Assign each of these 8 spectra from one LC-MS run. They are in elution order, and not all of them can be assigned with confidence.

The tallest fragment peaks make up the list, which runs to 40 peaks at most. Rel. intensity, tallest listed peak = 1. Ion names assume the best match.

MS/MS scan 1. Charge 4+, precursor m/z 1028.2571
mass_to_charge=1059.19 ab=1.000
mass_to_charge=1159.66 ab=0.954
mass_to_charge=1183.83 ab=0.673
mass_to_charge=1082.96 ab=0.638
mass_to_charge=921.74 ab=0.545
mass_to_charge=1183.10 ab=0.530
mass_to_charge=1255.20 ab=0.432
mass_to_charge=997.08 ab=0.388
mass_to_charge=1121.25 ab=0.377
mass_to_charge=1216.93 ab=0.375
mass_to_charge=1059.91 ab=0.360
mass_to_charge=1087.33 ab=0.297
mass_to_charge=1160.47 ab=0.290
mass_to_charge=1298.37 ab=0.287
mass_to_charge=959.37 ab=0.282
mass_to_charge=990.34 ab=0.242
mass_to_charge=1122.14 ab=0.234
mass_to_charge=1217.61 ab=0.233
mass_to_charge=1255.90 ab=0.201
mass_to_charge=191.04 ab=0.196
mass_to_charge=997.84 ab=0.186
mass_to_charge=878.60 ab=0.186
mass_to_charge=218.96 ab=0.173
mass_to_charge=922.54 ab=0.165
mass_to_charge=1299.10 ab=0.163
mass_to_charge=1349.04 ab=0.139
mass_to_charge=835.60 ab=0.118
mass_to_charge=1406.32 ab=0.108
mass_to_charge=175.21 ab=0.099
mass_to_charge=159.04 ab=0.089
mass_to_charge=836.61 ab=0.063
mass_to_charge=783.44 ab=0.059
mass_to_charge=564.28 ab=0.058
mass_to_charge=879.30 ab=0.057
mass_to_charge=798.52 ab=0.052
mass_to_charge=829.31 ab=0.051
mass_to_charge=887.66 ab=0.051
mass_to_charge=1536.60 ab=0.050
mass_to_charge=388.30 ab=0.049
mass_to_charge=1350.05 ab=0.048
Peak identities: none
Top hit: none found
Observed mass: 4108.999 Da

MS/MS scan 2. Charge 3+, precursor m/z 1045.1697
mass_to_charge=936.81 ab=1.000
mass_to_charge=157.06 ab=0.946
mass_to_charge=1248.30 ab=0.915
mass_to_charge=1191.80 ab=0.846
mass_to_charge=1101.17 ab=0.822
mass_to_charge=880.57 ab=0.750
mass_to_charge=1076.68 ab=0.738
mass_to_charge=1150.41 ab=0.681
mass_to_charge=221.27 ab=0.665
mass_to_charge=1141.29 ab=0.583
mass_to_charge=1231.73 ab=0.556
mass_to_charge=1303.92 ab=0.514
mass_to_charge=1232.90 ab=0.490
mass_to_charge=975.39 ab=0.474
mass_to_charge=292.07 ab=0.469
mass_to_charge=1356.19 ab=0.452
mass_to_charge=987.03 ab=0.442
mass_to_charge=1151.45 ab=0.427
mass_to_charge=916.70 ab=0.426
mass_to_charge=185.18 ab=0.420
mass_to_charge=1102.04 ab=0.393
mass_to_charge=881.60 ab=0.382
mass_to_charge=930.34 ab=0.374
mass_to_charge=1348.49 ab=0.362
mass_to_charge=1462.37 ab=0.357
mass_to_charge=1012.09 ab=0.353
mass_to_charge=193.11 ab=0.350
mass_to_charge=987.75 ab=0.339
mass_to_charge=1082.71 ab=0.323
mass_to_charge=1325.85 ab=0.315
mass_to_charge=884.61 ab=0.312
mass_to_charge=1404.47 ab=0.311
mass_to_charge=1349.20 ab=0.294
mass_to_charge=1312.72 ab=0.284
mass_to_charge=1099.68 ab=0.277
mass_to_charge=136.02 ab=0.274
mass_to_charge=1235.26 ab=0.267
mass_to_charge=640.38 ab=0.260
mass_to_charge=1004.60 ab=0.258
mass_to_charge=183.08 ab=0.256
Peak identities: 136.02 = immonium Y | 193.11 = a2 | 221.27 = b2 | 292.07 = b3 | 880.57 = y17++ | 930.34 = y18++ | 987.03 = y19++ | 987.75 = b18++ | 1101.17 = y21++ | 1231.73 = y12 | 1232.90 = y12 M+1 | 1348.49 = y25++
Top hit: GYAFCEYVDINVTDQAIAGLNGMQLGDKK
Confidence in the match: highly likely
PTMs: none; Calculated mass: 3132.4896 Da; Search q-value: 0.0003; From protein: Splicing factor U2AF 65 kDa subunit (U2af2, P26369); Species: Mus musculus; Observed mass: 3132.487 Da

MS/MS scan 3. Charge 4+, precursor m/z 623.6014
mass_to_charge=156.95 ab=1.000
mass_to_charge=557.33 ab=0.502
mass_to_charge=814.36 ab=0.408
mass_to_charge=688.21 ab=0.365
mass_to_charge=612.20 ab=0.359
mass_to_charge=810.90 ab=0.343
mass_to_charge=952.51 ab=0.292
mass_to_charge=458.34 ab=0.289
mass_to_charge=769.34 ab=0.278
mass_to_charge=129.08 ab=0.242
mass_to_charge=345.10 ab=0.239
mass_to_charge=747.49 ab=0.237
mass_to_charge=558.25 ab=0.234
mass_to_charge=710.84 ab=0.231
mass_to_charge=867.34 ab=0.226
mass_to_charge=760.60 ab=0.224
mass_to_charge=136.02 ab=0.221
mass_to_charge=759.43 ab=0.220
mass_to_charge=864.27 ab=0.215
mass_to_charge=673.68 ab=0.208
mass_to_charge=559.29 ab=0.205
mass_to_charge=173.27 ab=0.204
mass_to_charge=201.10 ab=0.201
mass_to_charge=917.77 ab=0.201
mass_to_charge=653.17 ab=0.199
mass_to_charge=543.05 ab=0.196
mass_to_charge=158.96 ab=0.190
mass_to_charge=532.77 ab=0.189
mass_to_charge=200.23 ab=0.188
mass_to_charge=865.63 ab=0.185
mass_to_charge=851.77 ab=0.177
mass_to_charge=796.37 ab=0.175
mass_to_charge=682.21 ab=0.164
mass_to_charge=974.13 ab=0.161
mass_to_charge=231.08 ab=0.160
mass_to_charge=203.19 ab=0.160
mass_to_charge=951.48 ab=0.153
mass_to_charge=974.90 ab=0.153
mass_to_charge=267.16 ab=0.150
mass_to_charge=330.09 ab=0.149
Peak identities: 136.02 = immonium Y | 156.95 = y1-H2O | 688.21 = y13++ | 759.43 = b6 | 769.34 = y7 | 810.90 = y15++ | 867.34 = y16++
Top hit: FRLDNLLNMAYGVKSPLSLIAR
Confidence in the match: highly likely
PTMs: none; Calculated mass: 2490.3781 Da; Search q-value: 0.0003; From protein: ELAV-like protein 3 (Elavl3, Q60900); Species: Mus musculus; Observed mass: 2490.376 Da

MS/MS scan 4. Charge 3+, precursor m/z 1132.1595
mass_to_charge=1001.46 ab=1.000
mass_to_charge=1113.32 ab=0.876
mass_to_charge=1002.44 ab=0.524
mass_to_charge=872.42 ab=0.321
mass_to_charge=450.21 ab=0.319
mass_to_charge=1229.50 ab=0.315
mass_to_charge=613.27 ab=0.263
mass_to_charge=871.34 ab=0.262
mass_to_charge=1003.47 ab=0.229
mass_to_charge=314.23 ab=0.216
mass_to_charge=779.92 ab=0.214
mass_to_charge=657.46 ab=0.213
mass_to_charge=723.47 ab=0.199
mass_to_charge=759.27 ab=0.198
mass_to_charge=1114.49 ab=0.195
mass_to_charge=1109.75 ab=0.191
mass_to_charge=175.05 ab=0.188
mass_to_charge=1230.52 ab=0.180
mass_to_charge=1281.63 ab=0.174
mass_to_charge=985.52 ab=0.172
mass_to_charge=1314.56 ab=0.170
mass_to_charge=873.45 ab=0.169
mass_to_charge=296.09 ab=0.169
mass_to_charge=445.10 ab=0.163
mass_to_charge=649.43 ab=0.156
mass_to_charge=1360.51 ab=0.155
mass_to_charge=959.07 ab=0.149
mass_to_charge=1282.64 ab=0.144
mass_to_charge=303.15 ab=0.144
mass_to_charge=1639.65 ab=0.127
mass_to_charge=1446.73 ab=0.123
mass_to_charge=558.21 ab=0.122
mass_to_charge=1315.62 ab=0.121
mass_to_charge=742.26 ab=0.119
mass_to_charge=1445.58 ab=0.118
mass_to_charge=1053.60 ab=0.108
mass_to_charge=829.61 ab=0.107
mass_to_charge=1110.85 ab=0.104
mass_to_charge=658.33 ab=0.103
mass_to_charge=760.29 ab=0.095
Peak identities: none
Top hit: unidentified
Observed mass: 3393.457 Da

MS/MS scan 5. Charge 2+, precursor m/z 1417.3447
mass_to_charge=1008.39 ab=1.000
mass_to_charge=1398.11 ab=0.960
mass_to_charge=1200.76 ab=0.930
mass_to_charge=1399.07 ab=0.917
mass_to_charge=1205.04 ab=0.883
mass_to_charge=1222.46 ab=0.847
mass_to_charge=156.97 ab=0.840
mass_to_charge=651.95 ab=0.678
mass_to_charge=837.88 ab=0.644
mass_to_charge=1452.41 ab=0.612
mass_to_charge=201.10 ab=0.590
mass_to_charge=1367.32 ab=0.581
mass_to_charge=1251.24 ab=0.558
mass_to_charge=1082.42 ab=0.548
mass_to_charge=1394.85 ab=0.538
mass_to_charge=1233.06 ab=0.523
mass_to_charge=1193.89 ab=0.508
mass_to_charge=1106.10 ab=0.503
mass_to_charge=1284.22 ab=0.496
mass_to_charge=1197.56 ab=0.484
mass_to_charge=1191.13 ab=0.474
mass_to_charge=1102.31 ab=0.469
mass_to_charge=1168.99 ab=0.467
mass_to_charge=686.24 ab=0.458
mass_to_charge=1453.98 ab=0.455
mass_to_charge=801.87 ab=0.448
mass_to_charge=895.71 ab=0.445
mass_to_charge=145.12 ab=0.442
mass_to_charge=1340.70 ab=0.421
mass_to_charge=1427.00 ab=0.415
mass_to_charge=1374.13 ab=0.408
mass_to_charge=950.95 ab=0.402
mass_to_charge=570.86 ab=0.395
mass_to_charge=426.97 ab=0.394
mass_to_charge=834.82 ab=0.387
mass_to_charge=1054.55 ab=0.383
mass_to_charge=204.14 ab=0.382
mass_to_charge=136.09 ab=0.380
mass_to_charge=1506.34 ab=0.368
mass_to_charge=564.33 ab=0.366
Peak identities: none
Top hit: not identified
Observed mass: 2832.675 Da

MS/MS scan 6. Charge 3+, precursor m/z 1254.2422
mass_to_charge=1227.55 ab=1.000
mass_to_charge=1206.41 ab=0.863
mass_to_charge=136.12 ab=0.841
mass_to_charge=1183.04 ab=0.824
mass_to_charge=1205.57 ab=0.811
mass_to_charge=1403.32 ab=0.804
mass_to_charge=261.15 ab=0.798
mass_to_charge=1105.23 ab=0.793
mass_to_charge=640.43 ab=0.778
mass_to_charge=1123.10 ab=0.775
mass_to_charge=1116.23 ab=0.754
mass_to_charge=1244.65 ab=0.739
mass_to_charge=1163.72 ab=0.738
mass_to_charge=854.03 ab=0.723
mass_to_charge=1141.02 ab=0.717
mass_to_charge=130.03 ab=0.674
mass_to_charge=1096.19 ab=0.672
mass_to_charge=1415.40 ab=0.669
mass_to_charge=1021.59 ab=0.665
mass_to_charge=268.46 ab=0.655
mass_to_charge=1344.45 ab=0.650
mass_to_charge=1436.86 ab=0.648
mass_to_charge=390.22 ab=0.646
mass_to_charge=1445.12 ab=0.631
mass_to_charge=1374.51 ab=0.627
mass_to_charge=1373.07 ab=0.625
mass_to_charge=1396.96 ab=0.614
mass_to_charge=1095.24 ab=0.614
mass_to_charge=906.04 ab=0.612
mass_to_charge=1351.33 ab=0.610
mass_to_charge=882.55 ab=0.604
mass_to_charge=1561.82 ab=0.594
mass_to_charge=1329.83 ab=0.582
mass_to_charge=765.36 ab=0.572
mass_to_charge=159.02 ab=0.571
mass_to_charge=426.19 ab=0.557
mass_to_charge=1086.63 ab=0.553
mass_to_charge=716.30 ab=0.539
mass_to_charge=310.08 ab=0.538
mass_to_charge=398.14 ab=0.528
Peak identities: none
Top hit: no confident match
Observed mass: 3759.705 Da

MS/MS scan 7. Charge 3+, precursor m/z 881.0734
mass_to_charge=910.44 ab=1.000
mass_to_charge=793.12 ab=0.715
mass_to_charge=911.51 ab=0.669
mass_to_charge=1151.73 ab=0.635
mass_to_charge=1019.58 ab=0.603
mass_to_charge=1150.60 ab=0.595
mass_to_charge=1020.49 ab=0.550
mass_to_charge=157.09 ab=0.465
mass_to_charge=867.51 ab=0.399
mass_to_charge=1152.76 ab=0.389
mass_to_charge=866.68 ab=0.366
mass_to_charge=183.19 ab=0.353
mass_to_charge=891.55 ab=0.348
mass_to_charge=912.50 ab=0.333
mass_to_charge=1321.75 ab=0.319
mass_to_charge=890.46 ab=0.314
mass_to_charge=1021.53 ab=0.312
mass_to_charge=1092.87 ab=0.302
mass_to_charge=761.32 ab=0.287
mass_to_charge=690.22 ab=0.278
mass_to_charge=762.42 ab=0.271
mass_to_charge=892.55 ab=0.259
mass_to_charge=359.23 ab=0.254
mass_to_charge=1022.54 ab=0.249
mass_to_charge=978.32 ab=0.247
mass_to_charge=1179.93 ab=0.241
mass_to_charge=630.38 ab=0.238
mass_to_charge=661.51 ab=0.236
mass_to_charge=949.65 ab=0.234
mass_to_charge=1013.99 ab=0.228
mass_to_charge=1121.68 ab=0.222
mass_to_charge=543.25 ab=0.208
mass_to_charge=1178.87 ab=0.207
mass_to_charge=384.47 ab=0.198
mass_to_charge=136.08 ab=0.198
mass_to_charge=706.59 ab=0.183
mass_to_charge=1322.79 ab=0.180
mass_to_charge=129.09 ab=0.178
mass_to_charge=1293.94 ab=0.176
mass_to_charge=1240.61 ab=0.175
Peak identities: none
Top hit: no confident match
Observed mass: 2640.198 Da

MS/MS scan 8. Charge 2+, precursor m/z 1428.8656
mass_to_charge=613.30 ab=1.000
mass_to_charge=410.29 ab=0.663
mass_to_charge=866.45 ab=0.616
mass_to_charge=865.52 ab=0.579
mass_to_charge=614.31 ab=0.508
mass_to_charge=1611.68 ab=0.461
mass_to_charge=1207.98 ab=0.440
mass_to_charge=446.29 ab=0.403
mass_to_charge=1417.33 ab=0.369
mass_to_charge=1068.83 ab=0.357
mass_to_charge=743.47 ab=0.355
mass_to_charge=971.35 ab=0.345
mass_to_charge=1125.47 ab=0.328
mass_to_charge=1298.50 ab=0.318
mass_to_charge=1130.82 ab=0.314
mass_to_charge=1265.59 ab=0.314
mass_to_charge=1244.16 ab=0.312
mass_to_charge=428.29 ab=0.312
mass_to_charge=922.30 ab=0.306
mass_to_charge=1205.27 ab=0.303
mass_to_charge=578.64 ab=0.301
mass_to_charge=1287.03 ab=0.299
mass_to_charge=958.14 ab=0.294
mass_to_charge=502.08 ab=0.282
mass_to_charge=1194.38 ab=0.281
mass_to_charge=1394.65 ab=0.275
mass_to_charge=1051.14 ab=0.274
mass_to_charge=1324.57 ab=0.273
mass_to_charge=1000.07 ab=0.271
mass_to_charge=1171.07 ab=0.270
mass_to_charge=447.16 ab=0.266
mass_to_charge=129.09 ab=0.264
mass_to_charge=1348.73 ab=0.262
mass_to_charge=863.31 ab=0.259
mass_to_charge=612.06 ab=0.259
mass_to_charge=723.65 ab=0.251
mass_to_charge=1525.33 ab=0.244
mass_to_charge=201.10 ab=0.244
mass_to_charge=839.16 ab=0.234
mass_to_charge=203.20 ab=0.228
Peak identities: none
Top hit: unidentified
Observed mass: 2855.717 Da

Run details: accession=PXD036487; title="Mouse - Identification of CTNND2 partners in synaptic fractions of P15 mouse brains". The sample originates from Mus musculus. The study seeks binding partners of the synaptic protein CTNND2 (delta-catenin) in developing synapses. Synaptic membrane fractions from postnatal day 15 mouse brains were immunoprecipitated with an anti-CTNND2 antibody or control rabbit IgG, and the bound proteins were identified by LC-MS/MS. Brain subcellular fractionation gave CHAPS-solubilised synaptic membranes; co-IP used anti-CTNND2 or IgG cross-linked to protein G magnetic beads; on-bead trypsin/LysC digestion; C18 StageTip desalting; LC-MS/MS on an Orbitrap Fusion. Sample details: strain: Swiss; material: brain synaptic membrane fraction; time: postnatal day 15. Digest: trypsin. The spectra come from Orbitrap Fusion, and fragmentation was by HCD. MS2 resolution: low (0.5 m/z tolerance).